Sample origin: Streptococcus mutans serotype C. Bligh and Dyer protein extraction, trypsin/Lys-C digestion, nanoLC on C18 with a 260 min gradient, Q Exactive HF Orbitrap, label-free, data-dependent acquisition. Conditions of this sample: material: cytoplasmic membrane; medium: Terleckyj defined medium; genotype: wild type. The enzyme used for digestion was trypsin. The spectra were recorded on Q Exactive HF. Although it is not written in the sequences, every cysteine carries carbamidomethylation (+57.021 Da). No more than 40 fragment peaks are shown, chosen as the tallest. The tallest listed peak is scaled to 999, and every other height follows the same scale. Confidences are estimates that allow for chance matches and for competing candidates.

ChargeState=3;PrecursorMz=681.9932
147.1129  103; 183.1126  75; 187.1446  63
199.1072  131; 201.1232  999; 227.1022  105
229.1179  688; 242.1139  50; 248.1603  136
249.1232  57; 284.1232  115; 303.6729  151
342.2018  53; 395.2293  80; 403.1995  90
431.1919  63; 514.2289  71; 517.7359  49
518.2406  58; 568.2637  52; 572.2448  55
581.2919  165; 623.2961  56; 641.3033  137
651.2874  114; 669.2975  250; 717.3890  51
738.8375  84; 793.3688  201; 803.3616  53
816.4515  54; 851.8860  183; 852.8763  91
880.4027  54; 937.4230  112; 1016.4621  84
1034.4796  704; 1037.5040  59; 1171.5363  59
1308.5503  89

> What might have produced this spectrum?
DLLPEGFTHPGSPN(+0.98)GEFTK, probability 98%

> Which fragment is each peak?
147.1129 [y1 +K] | 248.1603 [y2 +T] | 395.2293 [y3 +F] | 581.2919 [y5 +GE] | 793.3688 [y7 +PN(+0.98)] | 880.4027 [y8 +S] | 937.4230 [y9 +G] | 1034.4796 [y10 +P] | 517.7359 [y10²⁺] | 1171.5363 [y11 +H] | 738.8375 [y14²⁺ +GFT] | 803.3616 [y15²⁺ +E] | 851.8860 [y16²⁺ +P] | 568.2637 [y16³⁺] | 229.1179 [b2 +DL] | 342.2018 [b3 +L] | 1016.4621 [y10-H2O] | 201.1232 [a2] | 199.1072 [internal-PE-CO] | 227.1022 [internal-PE] | 242.1139 [internal-PGS] | 249.1232 [internal-FT] | 284.1232 [internal-PEG] | 431.1919 [internal-PEGF] | 669.2975 [internal-PEGFTH] | 518.2406 [y10²⁺ M+1]